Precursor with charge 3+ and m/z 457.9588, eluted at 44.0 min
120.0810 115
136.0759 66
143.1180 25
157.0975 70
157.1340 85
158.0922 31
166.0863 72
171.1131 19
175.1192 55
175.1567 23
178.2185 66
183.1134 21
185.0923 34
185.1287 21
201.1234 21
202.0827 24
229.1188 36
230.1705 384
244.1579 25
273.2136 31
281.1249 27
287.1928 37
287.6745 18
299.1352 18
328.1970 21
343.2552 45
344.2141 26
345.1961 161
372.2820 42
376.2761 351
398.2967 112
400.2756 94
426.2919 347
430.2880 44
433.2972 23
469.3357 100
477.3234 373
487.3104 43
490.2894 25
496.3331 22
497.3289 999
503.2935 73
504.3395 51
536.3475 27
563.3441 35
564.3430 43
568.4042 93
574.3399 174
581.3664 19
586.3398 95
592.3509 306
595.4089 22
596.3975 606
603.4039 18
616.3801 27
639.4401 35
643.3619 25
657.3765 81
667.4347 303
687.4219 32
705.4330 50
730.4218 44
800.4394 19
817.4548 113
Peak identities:
- 376.2761: y1 +K(tmt)
- 477.3234: y2 +T
- 592.3509: y3 +D
- 705.4330: y4 +L
- 426.2919: b2 +(tmt)-PV
- 497.3289: b3 +A
- 596.3975: b4 +V
- 667.4347: b5 +A
- 574.3399: y3-H2O
- 287.6745: y3-H2O^2
- 687.4219: y4-H2O
- 344.2141: y4-H2O^2
- 398.2967: a2
- 469.3357: a3
- 568.4042: a4
- 639.4401: a5
- 143.1180: int VA-CO
- 157.1340: int AL-CO
- 171.1131: int VA
- 185.1287: int AL
- 201.1234: int LD-CO
- 229.1188: int LD
- 230.1705: cleaved tag
Candidates:
* (tmt)-PVAVALDTK(tmt) (firm)
Chemical formula: C57[13C]8H112N12[15N]2O17 | Monoisotopic mass: 1370.8539 Da | Mass error: +0.5 ppm | Matched intensity: 70% | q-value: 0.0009 | Neutral mass: 1370.855 Da

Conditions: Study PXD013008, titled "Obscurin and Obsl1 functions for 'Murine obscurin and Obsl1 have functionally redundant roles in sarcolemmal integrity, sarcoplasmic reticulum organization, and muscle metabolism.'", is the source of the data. Organism: Mus musculus. The sample: run type: fraction series; material: soleus muscle. Digestion: trypsin. How were the spectra acquired? On LTQ Orbitrap Elite, using HCD.